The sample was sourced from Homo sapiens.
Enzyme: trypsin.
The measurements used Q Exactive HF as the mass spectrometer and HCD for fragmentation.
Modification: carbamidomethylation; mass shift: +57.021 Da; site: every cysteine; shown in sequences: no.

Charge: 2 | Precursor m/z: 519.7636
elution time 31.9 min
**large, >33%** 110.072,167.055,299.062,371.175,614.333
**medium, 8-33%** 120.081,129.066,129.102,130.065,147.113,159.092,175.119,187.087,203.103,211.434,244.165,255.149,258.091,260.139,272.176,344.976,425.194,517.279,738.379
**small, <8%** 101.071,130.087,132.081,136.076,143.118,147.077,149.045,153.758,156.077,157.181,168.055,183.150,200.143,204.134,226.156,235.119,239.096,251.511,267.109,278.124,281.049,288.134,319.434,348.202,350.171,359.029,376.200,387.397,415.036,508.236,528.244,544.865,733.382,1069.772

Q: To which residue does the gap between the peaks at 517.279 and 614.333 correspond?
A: That is a gap of 97.054, so it matches proline (P) (residue mass 97.053).

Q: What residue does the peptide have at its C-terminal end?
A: K (lysine).

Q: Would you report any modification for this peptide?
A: No.

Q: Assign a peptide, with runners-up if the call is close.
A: TWHPCLPK (prob. 98%)

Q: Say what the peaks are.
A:
- 110.07: immonium H
- 129.10: y1-H2O
- 130.09: y1-NH3
- 147.11: y1
- 159.09: immonium W
- 226.16: y2-H2O
- 244.17: y2
- 260.14: a2
- 288.13: b2
- 371.18: internal PCL
- 376.20: y6^2+
- 425.19: b3
- 508.24: internal HPCL
- 517.28: y4
- 614.33: y5

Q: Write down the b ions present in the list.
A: b2 and b3.

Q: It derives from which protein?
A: Phospholipid scramblase 1 (PLSCR1, O15162), residues 209 to 216.

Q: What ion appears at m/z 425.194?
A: You are looking at b3 at m/z 425.194, which corresponds to the first 3 residues (TWH), charge 1+.

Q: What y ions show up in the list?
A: y1, y2, y4, y5 and y6.